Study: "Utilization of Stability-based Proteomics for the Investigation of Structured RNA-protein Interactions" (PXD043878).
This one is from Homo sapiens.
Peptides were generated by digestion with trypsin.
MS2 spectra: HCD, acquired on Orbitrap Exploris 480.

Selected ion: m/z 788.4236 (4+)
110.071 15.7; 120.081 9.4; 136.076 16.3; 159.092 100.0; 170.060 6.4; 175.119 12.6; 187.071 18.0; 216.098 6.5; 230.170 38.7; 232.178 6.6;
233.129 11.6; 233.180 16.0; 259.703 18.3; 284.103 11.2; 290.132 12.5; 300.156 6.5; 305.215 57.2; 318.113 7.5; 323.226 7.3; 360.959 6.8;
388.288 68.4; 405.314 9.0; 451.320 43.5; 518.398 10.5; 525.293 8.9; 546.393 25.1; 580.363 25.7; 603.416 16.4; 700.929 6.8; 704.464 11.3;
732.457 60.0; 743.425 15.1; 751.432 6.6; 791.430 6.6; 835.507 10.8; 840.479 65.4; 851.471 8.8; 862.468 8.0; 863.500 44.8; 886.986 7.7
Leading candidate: K[TMTpro]LGEMWNNTAADDK[TMTpro]QPYEK[TMTpro]
Posterior probability: 0.95
Modified residues: a TMTpro tag on K1, a TMTpro tag on K14 and a TMTpro tag on K19 | Formula: C121[13C]21H223N29[15N]6O42S | Calculated monoisotopic mass: 3149.6637 Da | Share of listed intensity explained: 69% | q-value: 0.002 | Taxon: Homo sapiens | Order taken from the database: K1-L2, N7-T9, A11-D13, K14-Q15
Matched peaks: 159.09 [imm. W], 840.48 [y4], 732.46 [b4], 305.22 [cleaved tag], 863.50 [b5], 451.32 [y1], 580.36 [y2], 546.39 [b2], 187.07 [internal GE], 603.42 [b3], 136.08 [imm. Y], 743.43 [y3], 704.46 [a4], 835.51 [a5], 518.40 [a2], 405.31 [a1], 525.29 [b6++], 851.47 [y9++], 886.99 [y10++], 318.11 [internal GEM], 700.93 [y6++], 216.10 [internal NT], 300.16 [internal LGE]